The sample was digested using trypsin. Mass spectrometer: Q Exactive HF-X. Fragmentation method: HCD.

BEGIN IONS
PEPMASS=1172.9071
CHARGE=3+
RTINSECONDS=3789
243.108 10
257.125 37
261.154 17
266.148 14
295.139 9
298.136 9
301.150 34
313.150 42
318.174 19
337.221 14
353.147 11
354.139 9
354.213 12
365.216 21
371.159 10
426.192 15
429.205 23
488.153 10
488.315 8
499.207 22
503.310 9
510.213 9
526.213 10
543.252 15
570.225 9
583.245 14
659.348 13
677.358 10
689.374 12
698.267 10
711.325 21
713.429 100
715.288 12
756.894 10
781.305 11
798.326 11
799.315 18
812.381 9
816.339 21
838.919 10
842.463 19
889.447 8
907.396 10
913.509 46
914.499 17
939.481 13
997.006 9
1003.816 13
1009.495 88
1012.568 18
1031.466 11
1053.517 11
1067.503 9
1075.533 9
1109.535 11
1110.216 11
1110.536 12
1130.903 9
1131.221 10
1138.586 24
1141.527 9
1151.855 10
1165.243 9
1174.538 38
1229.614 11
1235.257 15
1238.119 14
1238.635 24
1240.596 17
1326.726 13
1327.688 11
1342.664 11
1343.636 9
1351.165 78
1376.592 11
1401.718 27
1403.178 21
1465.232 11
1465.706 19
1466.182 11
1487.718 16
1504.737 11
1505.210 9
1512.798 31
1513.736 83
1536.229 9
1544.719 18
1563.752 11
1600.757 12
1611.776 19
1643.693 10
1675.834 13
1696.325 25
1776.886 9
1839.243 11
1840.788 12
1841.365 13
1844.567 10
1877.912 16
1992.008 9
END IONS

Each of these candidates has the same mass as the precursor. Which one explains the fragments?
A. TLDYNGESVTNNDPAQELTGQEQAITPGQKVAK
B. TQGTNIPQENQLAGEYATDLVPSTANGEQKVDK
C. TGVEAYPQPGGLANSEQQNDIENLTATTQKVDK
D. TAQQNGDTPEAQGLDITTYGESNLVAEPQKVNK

Best fit: D

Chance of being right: 0.99
Fragment ions: 713.43: y6; 1351.17: y25++; 913.51: y8; 301.15: b3; 1512.80: y14; 1401.72: y26++; 1138.59: y21++; 429.21: b4; 816.34: b8; 842.46: y7; 1544.72: y29++; 799.32: b8-NH3; 1012.57: y9; 261.15: y2; 1487.72: y28++; 1877.91: y17; 543.25: b5; 426.19: internal PEAQ; 583.25: b6-NH3; 1238.12: y23++; 1326.73: y12; 939.48: y17++; 1675.83: y15; 354.21: internal PQK; 715.29: b7; 798.33: b8-H2O; 1342.66: y25-NH3++; 1229.61: y23-NH3++; 1053.52: y19++; 526.21: b5-NH3; 756.89: y14++; 698.27: b7-NH3; 1776.89: y16; 1536.23: y29-NH3++; 298.14: internal PEA; 488.32: y4